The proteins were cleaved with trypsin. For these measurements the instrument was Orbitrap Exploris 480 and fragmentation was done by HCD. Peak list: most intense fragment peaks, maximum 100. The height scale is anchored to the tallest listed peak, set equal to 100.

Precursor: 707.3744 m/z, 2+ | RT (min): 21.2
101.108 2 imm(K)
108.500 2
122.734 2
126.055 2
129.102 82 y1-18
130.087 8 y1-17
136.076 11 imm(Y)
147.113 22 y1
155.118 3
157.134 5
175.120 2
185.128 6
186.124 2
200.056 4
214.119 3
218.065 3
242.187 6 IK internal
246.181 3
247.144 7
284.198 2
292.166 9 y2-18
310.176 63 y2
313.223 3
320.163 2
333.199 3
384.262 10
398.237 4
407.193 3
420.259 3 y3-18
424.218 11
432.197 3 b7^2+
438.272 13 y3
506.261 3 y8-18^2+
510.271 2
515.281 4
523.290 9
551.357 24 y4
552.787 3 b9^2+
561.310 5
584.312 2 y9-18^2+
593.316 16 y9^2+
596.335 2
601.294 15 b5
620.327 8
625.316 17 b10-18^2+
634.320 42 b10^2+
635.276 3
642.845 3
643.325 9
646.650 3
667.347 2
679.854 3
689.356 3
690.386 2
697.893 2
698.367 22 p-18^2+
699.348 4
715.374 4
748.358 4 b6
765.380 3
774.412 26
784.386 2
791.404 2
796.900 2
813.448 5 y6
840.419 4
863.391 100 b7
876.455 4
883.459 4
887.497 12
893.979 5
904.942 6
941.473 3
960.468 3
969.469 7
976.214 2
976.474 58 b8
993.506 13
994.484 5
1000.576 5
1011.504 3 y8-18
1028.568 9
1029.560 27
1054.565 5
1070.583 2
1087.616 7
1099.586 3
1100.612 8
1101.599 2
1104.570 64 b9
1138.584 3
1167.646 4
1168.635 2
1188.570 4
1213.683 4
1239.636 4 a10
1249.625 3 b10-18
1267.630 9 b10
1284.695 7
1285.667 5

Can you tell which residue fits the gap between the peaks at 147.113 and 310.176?
A residue mass of 163.063, that of tyrosine (Y), matches the observed gap of 163.063.

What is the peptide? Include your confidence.
1) IDRTDFDIKYK (99%)
Probably mixed in: AAGQSIIPTTTGAAR (2+, m/z 707.89): y1 175.12, y8 774.41, y9 887.50, y10 1000.58, y11 1087.62